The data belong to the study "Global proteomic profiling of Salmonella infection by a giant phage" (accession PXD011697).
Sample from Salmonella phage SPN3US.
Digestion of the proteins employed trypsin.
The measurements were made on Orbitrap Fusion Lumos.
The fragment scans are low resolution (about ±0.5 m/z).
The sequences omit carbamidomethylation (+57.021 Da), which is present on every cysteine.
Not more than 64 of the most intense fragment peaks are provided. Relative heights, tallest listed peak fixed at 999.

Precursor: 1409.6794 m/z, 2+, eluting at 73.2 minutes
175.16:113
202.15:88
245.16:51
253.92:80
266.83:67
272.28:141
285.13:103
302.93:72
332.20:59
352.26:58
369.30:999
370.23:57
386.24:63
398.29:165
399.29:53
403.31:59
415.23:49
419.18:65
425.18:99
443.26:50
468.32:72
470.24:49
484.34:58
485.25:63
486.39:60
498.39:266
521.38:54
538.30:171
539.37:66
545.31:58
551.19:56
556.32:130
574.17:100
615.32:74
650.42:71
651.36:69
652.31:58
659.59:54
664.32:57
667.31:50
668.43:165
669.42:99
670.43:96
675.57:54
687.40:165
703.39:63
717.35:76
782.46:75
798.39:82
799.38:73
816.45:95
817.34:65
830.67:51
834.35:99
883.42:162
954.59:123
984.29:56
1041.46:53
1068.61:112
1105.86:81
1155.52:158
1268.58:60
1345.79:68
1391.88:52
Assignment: NSTLSALM(+15.99)PSETSSQISNATNGIEPPR (very high, 99%)
Chemical formula: C115H192N34O46S | Error: -0.3 ppm | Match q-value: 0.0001 | Neutral mass: 2817.344 Da | Order not fixed by the main ion series: N1-S2, T3-L7, P9-Q15, G22-I23
Identified fragments:
- 175.16: y1 +R
- 272.28: y2 +P
- 369.30: y3 +P
- 498.39: y4 +E
- 668.43: y6 +GI
- 782.46: y7 +N
- 883.42: y8 +T
- 954.59: y9 +A
- 1068.61: y10 +N
- 1155.52: y11 +S
- 1268.58: y12 +I
- 202.15: b2 +NS
- 687.40: b7
- 834.35: b8 +M(+15.99)
- 352.26: y3-NH3
- 650.42: y6-H2O
- 285.13: b3-H2O
- 398.29: b4-H2O
- 485.25: b5-H2O
- 556.32: b6-H2O
- 816.45: b8-H2O
- 370.23: y3 isotope